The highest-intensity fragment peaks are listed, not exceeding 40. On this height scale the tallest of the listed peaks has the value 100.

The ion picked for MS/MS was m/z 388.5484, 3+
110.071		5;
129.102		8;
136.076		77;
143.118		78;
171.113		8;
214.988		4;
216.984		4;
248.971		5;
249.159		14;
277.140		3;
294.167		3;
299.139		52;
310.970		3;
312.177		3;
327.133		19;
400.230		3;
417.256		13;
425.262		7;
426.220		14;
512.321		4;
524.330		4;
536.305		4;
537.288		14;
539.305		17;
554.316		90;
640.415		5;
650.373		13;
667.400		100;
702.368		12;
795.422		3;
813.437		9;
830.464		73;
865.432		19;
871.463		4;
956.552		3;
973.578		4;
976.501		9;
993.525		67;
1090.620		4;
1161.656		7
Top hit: GLYYIHRNK
Match probability: 99%
Close rivals: none close
Monoisotopic mass: 1162.6247 Da | Precursor error: -1.2 ppm | Intensity explained: 82% | From protein: Cyclin-dependent kinase 9 (CDK9, P50750) | Location: 136-144 | Protein's organism: Homo sapiens
Peak labels: y3 417.256, y4 554.316, y5 667.400, y6 830.464, y7 993.525, b2 171.113, y1-H2O 129.102, y3-NH3 400.230, y4-H2O 536.305, y4-NH3 537.288, y5-NH3 650.373, y6-NH3 813.437, y7-NH3 976.501, a2 143.118, internal HR 294.167, internal YY-CO 299.139, internal YY 327.133, H immonium 110.071, Y immonium 136.076

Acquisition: In terms of species, the sample is from Homo sapiens. Recorded for this sample: strain: Jurkat; material: cells; health: T-cell acute lymphoblastic leukemia; treatment: lysis with Triton X-100; dose: 0.113% (w/v); detergent concentration: high relative to critical micelle concentration; extract: HLA class I immunoprecipitation (W6/32); fraction: pooled odd fractions. No digest: the peptides were measured without adding a protease. Note that the instrument was Orbitrap Fusion Lumos.